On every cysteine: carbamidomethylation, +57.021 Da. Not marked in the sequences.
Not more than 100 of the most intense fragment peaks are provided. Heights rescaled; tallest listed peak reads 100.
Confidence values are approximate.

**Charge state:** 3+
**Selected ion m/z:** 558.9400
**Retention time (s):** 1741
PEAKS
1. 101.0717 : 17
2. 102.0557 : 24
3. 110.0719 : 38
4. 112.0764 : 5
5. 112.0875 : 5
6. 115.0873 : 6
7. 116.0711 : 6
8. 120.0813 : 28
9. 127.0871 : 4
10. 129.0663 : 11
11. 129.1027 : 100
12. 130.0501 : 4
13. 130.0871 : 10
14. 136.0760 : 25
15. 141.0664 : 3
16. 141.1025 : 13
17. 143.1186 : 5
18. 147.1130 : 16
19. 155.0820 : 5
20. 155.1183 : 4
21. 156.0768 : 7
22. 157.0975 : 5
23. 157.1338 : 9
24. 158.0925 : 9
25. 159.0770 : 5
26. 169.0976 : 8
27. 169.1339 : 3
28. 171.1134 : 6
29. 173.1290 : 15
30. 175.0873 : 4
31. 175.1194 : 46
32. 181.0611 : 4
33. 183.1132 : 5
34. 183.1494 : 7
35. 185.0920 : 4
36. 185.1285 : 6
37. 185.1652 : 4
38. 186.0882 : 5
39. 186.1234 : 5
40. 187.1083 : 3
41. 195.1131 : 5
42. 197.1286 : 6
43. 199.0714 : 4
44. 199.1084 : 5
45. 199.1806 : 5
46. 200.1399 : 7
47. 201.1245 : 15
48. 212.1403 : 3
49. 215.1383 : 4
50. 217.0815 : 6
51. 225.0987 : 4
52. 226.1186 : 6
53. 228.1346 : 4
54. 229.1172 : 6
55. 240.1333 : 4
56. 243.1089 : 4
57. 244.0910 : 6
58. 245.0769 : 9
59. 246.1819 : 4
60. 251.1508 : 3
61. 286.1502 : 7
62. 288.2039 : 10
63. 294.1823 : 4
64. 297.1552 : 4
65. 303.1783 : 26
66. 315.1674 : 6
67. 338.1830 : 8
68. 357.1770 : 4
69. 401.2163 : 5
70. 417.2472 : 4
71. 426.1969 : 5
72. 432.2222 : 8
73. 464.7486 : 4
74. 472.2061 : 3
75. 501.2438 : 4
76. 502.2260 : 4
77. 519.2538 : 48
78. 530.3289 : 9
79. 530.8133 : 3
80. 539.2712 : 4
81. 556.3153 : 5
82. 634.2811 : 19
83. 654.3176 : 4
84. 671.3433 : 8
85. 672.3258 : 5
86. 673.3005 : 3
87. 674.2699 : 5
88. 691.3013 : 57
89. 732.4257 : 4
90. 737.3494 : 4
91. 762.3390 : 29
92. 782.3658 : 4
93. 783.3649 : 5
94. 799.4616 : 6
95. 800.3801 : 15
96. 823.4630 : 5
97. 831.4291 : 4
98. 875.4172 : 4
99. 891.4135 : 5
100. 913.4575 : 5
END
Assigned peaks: 101.0717: imm. Q, 102.0557: imm. E, 112.0875: imm. R-NH3, 158.0925: y1-NH3, 175.1194: y1, 183.1132: b2-NH3, 200.1399: b2, 286.1502: y2-NH3, 297.1552: b3-H2O, 303.1783: y2, 315.1674: b3, 357.1770: DLQ internal, 432.2222: y3, 472.2061: DLQD internal, 501.2438: y4-H2O, 502.2260: y4-NH3, 519.2538: y4, 556.3153: b5, 634.2811: y5, 654.3176: b6-NH3, 671.3433: b6, 674.2699: y6-NH3, 691.3013: y6, 762.3390: y7, 782.3658: b7-H2O, 800.3801: b7, 875.4172: y8, 913.4575: b8
First choice: AKDLQDELAGN[+0.9840]SEQR
Confidence: very likely, 90%
Formula: C67H111N21O29; Calculated monoisotopic mass: 1673.7857 Da; Mass error: +7.5 ppm; Intensity explained: 40%; Bonds covered: 12 of 14; Protein match: Structural maintenance of chromosomes protein 3 (SMC3, Q9UQE7); Taxon: Homo sapiens; Measured neutral mass: 1673.798 Da

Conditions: Species sampled: Homo sapiens. Recorded for this sample: material: peripheral blood mononuclear cells; treatment: untreated control; extract: nuclear proteins; method: Q Exactive LC-MS/MS. Proteolysis: trypsin. Acquired with HCD fragmentation.